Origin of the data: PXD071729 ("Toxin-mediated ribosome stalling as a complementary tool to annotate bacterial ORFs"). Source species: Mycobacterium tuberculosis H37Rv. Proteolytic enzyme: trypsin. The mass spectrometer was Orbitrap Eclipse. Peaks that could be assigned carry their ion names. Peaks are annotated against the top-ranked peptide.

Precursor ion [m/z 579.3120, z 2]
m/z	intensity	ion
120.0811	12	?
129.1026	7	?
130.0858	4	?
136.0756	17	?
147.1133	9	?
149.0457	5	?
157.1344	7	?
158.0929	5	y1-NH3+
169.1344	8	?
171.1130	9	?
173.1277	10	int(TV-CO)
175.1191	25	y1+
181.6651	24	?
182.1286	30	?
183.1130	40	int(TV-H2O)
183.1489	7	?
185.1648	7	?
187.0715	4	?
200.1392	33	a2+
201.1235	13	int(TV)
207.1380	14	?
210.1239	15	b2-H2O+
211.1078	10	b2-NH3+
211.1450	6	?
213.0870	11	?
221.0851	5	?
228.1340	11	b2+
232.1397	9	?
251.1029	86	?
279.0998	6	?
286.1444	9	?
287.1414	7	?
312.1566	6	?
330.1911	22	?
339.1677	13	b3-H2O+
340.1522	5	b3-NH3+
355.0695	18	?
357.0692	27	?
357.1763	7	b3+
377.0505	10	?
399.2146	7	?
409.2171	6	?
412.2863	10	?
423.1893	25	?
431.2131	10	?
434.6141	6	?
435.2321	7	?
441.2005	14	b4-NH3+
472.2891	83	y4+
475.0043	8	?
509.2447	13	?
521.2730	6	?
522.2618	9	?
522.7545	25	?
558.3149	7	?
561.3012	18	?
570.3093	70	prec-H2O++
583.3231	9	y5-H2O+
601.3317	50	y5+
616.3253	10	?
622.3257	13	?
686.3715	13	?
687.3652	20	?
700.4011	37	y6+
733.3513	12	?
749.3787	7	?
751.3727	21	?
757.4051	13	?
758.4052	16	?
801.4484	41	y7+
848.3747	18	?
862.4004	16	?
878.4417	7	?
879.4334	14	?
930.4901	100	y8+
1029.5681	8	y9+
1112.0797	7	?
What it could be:
- QVETVEPTVR - firm, 99%
Molecular formula: C49H84N14O18; Precursor error: +0.6 ppm; Backbone bonds with an ion: 7 of 9; Source protein: Cytochrome P450 130 (cyp130, P9WPN5); Organism: Mycobacterium tuberculosis; Neutral mass: 1156.609 Da; Order not fixed by the main ion series: P7-V9